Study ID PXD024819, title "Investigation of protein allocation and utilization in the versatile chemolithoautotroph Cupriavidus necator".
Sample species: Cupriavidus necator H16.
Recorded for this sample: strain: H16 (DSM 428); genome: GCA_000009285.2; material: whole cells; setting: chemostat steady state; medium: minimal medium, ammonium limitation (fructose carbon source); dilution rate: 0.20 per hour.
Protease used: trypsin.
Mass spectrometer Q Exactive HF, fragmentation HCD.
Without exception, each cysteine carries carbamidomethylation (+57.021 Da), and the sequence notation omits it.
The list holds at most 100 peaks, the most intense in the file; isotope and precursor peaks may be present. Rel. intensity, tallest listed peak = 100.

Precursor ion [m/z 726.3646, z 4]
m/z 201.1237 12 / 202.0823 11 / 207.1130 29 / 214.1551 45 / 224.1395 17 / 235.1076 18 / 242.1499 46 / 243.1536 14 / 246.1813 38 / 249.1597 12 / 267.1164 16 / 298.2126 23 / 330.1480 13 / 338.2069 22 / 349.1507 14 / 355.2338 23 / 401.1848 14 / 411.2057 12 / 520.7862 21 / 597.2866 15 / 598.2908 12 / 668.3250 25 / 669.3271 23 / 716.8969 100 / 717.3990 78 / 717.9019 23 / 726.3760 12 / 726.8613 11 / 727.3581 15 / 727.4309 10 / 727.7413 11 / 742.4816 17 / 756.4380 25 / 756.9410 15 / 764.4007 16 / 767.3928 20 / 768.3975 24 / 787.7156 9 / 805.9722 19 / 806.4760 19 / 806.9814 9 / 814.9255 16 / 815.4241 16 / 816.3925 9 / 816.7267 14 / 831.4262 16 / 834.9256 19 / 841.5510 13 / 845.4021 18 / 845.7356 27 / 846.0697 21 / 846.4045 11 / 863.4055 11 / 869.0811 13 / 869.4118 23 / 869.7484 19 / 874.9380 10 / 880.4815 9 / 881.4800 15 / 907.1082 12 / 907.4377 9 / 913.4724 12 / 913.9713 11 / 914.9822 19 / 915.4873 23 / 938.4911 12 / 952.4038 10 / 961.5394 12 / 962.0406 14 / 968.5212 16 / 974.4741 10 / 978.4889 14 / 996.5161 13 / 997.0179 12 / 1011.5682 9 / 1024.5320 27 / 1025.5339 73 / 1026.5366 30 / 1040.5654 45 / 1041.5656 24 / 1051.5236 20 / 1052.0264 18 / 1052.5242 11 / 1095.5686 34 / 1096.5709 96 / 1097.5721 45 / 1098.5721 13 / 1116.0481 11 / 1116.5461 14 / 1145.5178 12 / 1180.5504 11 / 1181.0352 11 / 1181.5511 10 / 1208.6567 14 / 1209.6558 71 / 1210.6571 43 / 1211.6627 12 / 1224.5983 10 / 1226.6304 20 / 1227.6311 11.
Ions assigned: y2 246.1813; y23^3 iso1 845.7356; y24^3 iso1 869.4118; b3 298.2126; y23^3 iso2 846.0697; y19^2 1051.5236; y24^3 iso2 869.7484; y23^3 845.4021; y19^2 iso1 1052.0264; y20^2 iso1 1116.5461; y22^3 iso1 816.7267; y24^3 869.0811; y17^2 913.4724; y19^2 iso2 1052.5242; y20^2 1116.0481; y23^3 iso3 846.4045; y17^2 iso1 913.9713; y22^3 816.3925
Possible identities:
#1 ALLASSEEFENVQHHLGDHGITVGDVK	90%
Modified residues: none
Chemical formula: C126H196N36O43
Theoretical neutral mass: 2901.4257 Da
Matched intensity: 15%
Bond coverage: 7 of 26
Protein: Dihydrolipoyl dehydrogenase (odhL, P52992)
Protein positions: 61-87
Order taken from the database: A1-L3, S6-E7, F9-E10, N11-D25, V26-K27